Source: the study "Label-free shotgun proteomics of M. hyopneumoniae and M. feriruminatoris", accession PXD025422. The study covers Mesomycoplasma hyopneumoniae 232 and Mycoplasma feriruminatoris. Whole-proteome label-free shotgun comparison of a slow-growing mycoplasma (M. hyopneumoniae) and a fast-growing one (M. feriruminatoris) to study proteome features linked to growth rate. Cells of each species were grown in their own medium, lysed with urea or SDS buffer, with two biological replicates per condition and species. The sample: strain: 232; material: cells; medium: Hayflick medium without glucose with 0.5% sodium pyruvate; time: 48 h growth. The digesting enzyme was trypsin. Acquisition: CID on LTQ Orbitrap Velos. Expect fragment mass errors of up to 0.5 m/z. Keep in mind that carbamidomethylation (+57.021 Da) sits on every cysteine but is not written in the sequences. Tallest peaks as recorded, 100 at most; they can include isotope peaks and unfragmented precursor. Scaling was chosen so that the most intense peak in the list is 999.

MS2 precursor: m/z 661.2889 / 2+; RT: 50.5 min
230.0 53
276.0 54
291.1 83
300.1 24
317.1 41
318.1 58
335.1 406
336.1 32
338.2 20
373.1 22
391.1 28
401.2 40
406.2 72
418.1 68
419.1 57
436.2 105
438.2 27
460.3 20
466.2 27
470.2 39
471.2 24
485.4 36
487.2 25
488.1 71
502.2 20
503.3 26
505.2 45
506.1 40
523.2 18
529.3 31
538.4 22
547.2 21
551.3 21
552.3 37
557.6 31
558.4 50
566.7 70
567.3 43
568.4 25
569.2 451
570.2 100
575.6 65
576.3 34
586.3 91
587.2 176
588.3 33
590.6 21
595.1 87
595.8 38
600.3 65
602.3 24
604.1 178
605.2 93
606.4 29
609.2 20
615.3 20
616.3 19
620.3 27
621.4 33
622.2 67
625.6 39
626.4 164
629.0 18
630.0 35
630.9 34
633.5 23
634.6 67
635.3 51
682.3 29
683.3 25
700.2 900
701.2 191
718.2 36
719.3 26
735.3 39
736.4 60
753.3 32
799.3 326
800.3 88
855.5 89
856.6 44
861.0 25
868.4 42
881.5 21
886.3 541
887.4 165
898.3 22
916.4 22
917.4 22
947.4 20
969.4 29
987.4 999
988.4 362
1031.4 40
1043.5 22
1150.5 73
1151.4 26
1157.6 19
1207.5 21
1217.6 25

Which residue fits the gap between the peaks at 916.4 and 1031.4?
The match is aspartate (D): gap 115.0, residue mass 115.0.

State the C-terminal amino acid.
Lysine, symbol K.

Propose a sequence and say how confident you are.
{"NGYTSVMYDGSK": "very strong"}

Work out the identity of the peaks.
y3: 291.1
y4: 406.2
y5: 569.2
y6: 700.2
y7: 799.3
y8: 886.3
y9: 987.4
y10: 1150.5
y11: 1207.5
b3: 335.1
b4: 436.2
b5: 523.2
b6: 622.2
b7: 753.3
b8: 916.4
b9: 1031.4
y6-H2O: 682.3
y8-H2O: 868.4
y9-H2O: 969.4
b3-H2O: 317.1
b3-NH3: 318.1
b4-H2O: 418.1
b5-H2O: 505.2
b7-H2O: 735.3
b7-NH3: 736.4
b8-H2O: 898.3
y11++ or b6-H2O: 604.1
y5 13C: 570.2
y6 13C: 701.2
y7 13C: 800.3
y8 13C: 887.4
y9 13C: 988.4
y10 13C: 1151.4

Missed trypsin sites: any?
None were missed.

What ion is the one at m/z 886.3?
mz=886.3; ion=y8; description=the last 8 residues (SVMYDGSK), charge 1+

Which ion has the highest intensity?
The peak at m/z 987.4 belongs to y9, i.e. the last 9 residues (TSVMYDGSK), charge 1+.

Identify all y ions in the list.
y3, y4, y5, y6, y7, y8, y9, y10 and y11.